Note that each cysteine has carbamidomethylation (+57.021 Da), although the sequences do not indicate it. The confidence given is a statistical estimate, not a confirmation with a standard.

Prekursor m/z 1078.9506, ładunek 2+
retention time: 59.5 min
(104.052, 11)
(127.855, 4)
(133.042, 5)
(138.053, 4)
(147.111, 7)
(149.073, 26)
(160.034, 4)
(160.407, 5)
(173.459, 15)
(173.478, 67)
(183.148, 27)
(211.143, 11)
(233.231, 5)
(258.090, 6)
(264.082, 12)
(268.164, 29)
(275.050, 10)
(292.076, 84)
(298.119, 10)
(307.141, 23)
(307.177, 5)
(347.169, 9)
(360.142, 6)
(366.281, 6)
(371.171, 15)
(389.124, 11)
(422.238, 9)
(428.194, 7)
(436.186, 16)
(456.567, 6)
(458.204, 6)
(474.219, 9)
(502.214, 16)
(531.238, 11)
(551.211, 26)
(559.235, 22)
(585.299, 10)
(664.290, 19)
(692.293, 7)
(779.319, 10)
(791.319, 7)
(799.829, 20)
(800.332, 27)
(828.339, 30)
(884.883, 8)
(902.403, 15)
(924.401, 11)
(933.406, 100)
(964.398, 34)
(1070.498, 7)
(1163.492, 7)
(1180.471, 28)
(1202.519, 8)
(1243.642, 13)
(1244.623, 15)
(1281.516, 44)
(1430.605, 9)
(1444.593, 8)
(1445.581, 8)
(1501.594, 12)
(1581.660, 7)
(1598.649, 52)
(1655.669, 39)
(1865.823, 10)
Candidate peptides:
- MCPLGPGYTTDGQDIDECK [99%]
Mods: only the fixed ones
Formula: C88H137N23O34S3
Calculated monoisotopic mass: 2155.8860 Da
Precursor mass error: +0.3 ppm
Matched intensity: 74%
Bonds covered: 15 of 18
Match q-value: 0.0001
From protein: Fibrillin-1 (ROHU_027527, A0A498M6Z5)
Protein positions: 2172-2190
Order not fixed by the main ion series: M1-C2, T10-D11, G12-Q13
Fragment matches: 104.05 is immonium M, 133.04 is immonium C(cam), 147.11 is y1, 183.15 is int(PL-CO), 211.14 is int(PL), 258.09 is int(CP), 264.08 is a2, 268.16 is int(PLG), 292.08 is b2, 307.14 is y2, 371.17 is int(CPL), 389.12 is b3, 422.24 is int(PLGPG), 428.19 is int(CPLG), 436.19 is y3, 474.22 is a4, 502.21 is b4, 531.24 is a5, 551.21 is y4, 559.24 is b5, 585.30 is int(PLGPGY), 664.29 is y5, 779.32 is y6, 791.32 is y14-NH3(2+), 799.83 is y14(2+), 800.33 is y14(2+) iso1, 828.34 is y15(2+), 884.88 is y16(2+), 924.40 is y17-H2O(2+), 933.41 is y17(2+), 964.40 is y8, 1180.47 is y10, 1281.52 is y11, 1444.59 is y12, 1501.59 is y13, 1598.65 is y14, 1655.67 is y15, 1865.82 is y17

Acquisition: The sample was prepared from Labeo rohita. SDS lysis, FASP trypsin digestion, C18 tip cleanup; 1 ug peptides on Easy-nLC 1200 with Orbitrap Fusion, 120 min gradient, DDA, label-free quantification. Experimental condition: material: intestine tissue; treatment: vehicle (PBS injection); time: 48 hours post infection. Peptides were produced with trypsin as the protease. Instrument used: Orbitrap Fusion. Fragmentation used: HCD.